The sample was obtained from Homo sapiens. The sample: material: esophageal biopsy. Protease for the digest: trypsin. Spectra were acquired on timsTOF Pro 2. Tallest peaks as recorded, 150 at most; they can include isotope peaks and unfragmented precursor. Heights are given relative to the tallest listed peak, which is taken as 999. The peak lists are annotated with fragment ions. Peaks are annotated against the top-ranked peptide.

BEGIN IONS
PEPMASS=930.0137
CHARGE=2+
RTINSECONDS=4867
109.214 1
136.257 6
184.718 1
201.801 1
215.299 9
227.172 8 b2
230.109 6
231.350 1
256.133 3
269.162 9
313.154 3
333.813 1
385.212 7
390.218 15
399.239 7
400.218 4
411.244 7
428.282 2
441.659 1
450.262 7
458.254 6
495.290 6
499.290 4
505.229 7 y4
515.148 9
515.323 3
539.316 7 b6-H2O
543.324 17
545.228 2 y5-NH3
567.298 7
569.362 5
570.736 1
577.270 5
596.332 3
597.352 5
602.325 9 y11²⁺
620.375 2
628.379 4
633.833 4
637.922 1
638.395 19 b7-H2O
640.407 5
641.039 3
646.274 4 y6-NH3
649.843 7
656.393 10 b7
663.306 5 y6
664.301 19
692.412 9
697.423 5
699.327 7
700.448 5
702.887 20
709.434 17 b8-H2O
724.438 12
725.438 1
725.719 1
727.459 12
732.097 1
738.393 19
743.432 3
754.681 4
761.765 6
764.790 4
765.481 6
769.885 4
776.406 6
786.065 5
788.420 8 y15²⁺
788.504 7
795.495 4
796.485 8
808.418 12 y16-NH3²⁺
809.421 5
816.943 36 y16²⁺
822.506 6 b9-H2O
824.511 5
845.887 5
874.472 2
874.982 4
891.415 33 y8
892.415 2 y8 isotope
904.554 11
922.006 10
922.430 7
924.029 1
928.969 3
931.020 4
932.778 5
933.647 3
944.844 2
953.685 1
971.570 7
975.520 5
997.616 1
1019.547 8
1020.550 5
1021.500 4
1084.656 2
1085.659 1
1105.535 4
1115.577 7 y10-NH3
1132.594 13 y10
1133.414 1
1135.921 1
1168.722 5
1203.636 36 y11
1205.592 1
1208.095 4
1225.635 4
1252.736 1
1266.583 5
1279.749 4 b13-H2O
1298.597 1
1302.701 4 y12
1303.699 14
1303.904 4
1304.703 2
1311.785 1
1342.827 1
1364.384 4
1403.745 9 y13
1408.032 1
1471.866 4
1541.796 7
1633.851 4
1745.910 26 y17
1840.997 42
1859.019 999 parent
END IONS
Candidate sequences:
#1 LIGTATVALKDLTGDQSR (90%)
Modifications: none | Molecular formula: C79H139N23O28 | Monoisotopic mass: 1858.0160 Da | Intensity explained: 70% | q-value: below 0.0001 | Taxon: Homo sapiens | Observed mass: 1858.013 Da | Order not fixed by the main ion series: T4-A5, L9-K10, D11-L12, T13-G14, D15-R18